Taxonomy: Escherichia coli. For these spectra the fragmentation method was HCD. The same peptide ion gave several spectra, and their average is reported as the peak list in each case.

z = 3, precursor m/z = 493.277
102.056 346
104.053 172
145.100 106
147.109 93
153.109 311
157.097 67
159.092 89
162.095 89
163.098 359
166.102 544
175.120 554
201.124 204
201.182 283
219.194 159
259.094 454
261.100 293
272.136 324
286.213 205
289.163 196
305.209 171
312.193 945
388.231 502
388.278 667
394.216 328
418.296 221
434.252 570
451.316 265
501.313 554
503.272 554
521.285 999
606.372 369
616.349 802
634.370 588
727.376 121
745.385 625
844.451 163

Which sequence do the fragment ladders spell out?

Precursor: m/z 493.277; charge: 3+; neutral mass: 1476.809 Da.

With water plus a proton (19.018) as the starting point, the y ladder from the C-terminus reads:
y1 175.120: +156.102 = R
y2 289.163: +114.043 = N
y3 388.231: +99.068 = V
y4 501.313: +113.082 = L/I
y5 616.349: +115.036 = D
y6 745.385: +129.036 = E
y7 844.451: +99.066 = V
From the final y ion to the full peptide (MH+): 633.37 = an unassigned stretch

b-ion series, N-terminus onward, starting at 1.007 (a proton):
b1 434.252: +433.245 = E with the terminal +304.21
b2 521.285: +87.033 = S
b3 634.370: +113.085 = L/I

Peptide match (+304.21)-ESLVEDLVNR; calc. mass 1476.809 Da. The mass differences alone cannot distinguish L from I.

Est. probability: 99%
Explained peaks: 102.056 imm(E), 175.120 y1, 201.124 int SL, 272.136 y2-17, 289.163 y2, 305.209 whole tag, 388.231 y3, 434.252 b1, 501.313 y4, 503.272 b2-18, 521.285 b2, 606.372 a3, 616.349 y5, 634.370 b3, 727.376 y6-18, 745.385 y6, 844.451 y7